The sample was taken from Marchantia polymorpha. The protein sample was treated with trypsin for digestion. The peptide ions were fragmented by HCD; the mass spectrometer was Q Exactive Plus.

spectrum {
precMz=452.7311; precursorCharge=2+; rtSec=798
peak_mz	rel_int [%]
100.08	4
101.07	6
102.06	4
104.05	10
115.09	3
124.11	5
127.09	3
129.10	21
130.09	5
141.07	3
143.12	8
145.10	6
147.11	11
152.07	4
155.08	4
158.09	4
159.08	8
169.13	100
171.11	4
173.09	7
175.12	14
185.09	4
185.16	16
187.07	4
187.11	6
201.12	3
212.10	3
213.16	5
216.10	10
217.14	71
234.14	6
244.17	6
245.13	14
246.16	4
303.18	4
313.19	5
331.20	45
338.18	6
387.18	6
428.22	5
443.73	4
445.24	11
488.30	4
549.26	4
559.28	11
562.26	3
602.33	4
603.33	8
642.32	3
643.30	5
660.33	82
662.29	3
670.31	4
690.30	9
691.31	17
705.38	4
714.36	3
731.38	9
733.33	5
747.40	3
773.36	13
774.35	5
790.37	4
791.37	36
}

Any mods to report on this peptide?
Negative.

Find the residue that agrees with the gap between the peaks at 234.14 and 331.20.
Between the peaks lies a gap of 97.06, matching proline (P), for which the residue mass is 97.05.

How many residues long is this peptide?
It contains 8 residues.

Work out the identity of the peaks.
104.05 [M immonium]; 129.10 [y1-H2O]; 130.09 [y1-NH3]; 147.11 [y1]; 185.09 [internal PS]; 212.10 [internal NP]; 216.10 [internal TN]; 217.14 [a2]; 234.14 [y2]; 245.13 [b2]; 313.19 [y3-H2O]; 331.20 [y3]; 387.18 [y7-H2O^2]; 428.22 [y4-NH3]; 443.73 [precursor-H2O^2]; 445.24 [y4]; 559.28 [y5]; 642.32 [y6-H2O]; 643.30 [y6-NH3]; 660.33 [y6]; 773.36 [y7-H2O]; 774.35 [y7-NH3]; 791.37 [y7]

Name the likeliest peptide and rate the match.
- LMTNNPSK (confidence 99%)